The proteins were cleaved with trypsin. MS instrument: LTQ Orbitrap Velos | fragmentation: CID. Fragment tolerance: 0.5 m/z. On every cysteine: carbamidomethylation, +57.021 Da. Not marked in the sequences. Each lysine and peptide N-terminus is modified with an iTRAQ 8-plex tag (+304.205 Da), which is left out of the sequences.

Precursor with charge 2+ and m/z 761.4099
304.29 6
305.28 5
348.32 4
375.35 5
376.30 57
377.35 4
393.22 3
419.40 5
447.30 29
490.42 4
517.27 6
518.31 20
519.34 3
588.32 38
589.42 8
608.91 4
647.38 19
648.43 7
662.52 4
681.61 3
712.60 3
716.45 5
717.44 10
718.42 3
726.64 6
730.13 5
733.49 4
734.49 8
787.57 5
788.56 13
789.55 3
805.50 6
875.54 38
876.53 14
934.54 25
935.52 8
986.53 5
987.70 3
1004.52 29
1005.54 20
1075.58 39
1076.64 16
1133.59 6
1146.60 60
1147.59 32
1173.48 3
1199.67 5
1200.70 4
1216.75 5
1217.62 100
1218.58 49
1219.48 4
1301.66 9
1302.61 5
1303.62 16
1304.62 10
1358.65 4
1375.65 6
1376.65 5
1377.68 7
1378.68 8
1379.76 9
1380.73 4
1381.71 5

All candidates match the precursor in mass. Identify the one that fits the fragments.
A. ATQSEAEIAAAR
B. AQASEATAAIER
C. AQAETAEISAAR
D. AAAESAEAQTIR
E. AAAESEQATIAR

D.

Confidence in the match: 0.99
Peak labels: 517.27 -> y4 | 588.32 -> y5 | 717.44 -> y6 | 788.56 -> y7 | 875.54 -> y8 | 1004.52 -> y9 | 1075.58 -> y10 | 1146.60 -> y11 | 376.30 -> b1 | 447.30 -> b2 | 518.31 -> b3 | 647.38 -> b4 | 734.49 -> b5 | 805.50 -> b6 | 934.54 -> b7 | 1005.54 -> b8 | 1133.59 -> b9 | 986.53 -> y9-H2O | 716.45 -> b5-H2O | 787.57 -> b6-H2O | 1216.75 -> b10-H2O | 1217.62 -> b10-NH3 | 348.32 -> a1 | 419.40 -> a2 | 490.42 -> a3 | 377.35 -> b1 isotope | 519.34 -> b3 isotope | 589.42 -> y5 isotope | 648.43 -> b4 isotope | 718.42 -> y6 isotope | 789.55 -> y7 isotope | 876.53 -> y8 isotope | 935.52 -> b7 isotope | 987.70 -> y9-H2O isotope | 1076.64 -> y10 isotope | 1147.59 -> y11 isotope | 1218.58 -> b10-NH3 isotope